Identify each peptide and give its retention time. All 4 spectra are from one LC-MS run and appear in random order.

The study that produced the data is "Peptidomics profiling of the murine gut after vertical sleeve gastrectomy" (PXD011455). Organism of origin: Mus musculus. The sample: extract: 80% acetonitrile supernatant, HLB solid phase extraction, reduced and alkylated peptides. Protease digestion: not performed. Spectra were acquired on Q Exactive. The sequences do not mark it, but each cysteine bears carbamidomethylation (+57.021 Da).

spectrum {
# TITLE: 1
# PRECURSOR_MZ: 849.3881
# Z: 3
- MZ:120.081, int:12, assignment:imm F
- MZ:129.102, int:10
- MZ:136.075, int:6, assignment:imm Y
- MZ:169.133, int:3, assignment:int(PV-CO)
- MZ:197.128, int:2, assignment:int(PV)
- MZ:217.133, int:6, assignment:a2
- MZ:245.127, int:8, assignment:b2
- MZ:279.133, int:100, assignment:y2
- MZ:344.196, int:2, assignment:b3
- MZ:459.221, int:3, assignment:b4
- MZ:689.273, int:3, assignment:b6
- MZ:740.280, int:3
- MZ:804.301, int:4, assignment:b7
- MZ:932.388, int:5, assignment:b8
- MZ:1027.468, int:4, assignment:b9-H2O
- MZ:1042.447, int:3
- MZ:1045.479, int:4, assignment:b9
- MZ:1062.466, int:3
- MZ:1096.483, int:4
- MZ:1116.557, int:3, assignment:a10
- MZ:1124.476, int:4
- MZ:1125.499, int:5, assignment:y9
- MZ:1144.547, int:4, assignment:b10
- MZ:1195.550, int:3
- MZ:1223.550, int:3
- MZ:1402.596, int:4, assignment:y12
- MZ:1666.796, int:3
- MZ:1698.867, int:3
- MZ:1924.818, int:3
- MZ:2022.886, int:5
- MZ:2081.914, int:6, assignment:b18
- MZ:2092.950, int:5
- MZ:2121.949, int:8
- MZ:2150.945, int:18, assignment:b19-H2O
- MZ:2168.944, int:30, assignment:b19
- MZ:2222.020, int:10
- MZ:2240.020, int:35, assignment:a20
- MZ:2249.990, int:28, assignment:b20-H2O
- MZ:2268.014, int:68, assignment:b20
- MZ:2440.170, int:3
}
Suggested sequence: FPVDDDDKIVGGYTCRENSVPY
Conf.: 99%
Lower-ranked matches: none
Elution time: 51.2 minutes

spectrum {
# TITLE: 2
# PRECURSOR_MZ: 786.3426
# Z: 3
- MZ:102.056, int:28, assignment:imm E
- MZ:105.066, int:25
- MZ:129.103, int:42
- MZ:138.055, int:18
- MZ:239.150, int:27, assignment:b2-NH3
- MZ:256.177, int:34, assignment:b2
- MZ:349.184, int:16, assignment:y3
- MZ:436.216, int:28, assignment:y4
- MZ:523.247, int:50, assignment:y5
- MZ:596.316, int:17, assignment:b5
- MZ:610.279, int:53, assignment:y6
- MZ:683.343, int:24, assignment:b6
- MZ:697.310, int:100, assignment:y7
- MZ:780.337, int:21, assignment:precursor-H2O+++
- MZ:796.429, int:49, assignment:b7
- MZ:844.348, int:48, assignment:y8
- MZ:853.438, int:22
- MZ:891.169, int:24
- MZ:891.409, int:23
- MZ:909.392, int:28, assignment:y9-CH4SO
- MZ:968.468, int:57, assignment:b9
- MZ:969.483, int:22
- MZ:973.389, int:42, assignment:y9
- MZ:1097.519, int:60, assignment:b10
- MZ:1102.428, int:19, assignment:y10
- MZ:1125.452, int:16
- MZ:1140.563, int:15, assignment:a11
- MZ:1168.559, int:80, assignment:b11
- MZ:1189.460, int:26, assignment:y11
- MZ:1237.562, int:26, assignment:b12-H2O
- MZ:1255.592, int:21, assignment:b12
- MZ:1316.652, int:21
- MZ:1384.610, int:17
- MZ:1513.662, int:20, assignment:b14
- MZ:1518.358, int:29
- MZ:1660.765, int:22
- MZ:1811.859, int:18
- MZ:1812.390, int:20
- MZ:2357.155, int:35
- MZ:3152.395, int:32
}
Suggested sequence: VRPQDSIGDEASEEM[+15.9949]SSSSSSR
Conf.: 99%
Lower-ranked matches: none
Elution time: 30.5 minutes

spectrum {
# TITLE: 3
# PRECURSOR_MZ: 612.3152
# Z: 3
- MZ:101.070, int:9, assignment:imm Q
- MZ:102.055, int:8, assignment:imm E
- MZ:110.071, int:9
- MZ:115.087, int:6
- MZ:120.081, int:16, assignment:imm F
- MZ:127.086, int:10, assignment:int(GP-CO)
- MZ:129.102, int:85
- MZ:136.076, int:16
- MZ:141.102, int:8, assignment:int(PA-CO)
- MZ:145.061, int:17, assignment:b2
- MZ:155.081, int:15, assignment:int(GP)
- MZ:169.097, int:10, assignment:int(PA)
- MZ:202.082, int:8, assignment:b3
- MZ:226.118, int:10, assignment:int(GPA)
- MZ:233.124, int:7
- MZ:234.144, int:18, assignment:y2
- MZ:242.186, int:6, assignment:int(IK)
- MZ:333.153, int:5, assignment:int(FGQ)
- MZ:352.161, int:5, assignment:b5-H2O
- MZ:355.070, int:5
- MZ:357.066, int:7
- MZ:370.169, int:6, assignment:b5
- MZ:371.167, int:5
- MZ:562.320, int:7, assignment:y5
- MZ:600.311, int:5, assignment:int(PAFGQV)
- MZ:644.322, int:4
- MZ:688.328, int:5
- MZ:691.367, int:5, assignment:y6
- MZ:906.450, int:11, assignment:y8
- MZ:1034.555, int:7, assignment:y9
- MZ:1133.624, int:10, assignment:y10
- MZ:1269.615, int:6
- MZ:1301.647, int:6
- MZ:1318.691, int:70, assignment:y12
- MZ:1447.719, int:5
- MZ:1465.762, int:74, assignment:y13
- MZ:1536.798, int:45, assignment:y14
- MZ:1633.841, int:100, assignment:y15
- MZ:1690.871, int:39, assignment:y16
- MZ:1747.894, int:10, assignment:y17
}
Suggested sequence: SGGPAFGQVKSQESQIKS
Conf.: 99%
Lower-ranked matches: none
Elution time: 33.2 minutes

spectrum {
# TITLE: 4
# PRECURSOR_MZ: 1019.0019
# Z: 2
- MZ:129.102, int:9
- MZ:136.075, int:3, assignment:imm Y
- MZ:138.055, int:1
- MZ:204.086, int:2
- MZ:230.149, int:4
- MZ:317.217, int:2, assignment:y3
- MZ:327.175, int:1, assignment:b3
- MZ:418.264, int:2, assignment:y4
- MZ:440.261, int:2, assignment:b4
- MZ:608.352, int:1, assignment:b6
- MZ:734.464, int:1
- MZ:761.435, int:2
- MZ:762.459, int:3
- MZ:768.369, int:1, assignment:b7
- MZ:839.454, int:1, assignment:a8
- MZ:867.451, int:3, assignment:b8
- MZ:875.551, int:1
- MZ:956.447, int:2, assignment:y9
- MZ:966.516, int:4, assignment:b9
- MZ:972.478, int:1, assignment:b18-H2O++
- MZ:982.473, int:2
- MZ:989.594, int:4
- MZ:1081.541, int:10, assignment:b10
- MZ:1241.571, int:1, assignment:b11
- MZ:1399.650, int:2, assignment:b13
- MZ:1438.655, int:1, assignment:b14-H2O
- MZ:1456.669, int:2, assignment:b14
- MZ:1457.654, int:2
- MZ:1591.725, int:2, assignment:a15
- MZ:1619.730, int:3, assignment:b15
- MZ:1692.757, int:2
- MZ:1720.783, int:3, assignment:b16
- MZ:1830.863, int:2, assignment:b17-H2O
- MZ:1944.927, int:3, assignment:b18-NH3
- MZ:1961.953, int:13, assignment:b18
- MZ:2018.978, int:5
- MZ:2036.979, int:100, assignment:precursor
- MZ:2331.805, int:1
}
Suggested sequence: [+42.0106]-AGRLPACVVDCGTGYTKLG
Conf.: 99%
Lower-ranked matches: none
Elution time: 53.3 minutes